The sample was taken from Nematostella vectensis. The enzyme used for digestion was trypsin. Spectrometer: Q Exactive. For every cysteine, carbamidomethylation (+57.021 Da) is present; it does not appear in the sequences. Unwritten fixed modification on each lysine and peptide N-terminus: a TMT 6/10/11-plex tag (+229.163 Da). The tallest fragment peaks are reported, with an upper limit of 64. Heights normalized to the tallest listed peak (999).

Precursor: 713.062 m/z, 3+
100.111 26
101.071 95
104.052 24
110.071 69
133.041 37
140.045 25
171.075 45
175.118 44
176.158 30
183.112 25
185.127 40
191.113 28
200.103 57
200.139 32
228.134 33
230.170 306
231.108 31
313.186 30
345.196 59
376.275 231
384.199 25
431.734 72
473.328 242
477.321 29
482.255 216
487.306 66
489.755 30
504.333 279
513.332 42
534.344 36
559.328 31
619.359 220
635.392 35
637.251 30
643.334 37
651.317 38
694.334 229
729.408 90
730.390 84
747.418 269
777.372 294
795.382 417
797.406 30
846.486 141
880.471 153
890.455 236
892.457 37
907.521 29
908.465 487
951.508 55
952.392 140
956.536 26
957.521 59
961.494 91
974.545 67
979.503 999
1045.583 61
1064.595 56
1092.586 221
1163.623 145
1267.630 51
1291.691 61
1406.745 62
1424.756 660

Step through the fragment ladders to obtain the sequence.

The precursor has m/z 713.062 and charge 3+, which gives a neutral mass of 2136.164 Da.

The y series is read from the C-terminus and starts from water plus a proton (19.018):
y1 376.275: +357.257 = K(+229.16)
y2 504.333: +128.058 = Q
y3 619.359: +115.026 = D
y4 747.418: +128.059 = Q
y5 846.486: +99.068 = V
y6 974.545: +128.059 = Q
y7 1045.583: +71.038 = A
Remaining mass between the last y ion and MH+: 1091.59 = a gap, not read here

The b ladder begins at 1.007 (a proton) and is read from the N-terminus:
b1 345.196: +344.189 = D with the terminal +229.16
b2 482.255: +137.059 = H
b4 694.334: +212.079 = maybe D + P; order not shown
b5 795.382: +101.048 = T
b6 908.465: +113.083 = L/I
b7 979.503: +71.038 = A
b8 1092.586: +113.083 = L/I
b9 1163.623: +71.037 = A
b10 1291.691: +128.068 = Q

Together the steps give DH(212.079 Da)TLALAQVQDQK, with each open stretch written as its mass. Mass does not tell L from I, so L stands for either.

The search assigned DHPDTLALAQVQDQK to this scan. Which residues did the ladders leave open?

The gap of 212.079 is PD, calculated 212.080.
Total: 2136.158 Da calculated, 2136.164 Da from the precursor.

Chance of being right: 0.99
Explained peaks: 101.071 [imm Q], 110.071 [imm H], 185.127 [LA internal], 200.103 [AQ internal], 200.139 [QV-28 internal], 228.134 [QV internal], 230.170 [cleaved tag], 313.186 [LAQ internal], 345.196 [b_1], 376.275 [y_1], 482.255 [b_2], 487.306 [y_2-17], 504.333 [y_2], 619.359 [y_3], 694.334 [b_4], 729.408 [y_4-18], 730.390 [y_4-17], 747.418 [y_4], 777.372 [b_5-18], 795.382 [b_5], 846.486 [y_5], 880.471 [a_6], 890.455 [b_6-18], 908.465 [b_6], 951.508 [a_7], 956.536 [y_6-18], 957.521 [y_6-17], 961.494 [b_7-18], 974.545 [y_6], 979.503 [b_7], 1045.583 [y_7], 1064.595 [a_8], 1092.586 [b_8], 1163.623 [b_9], 1291.691 [b_10]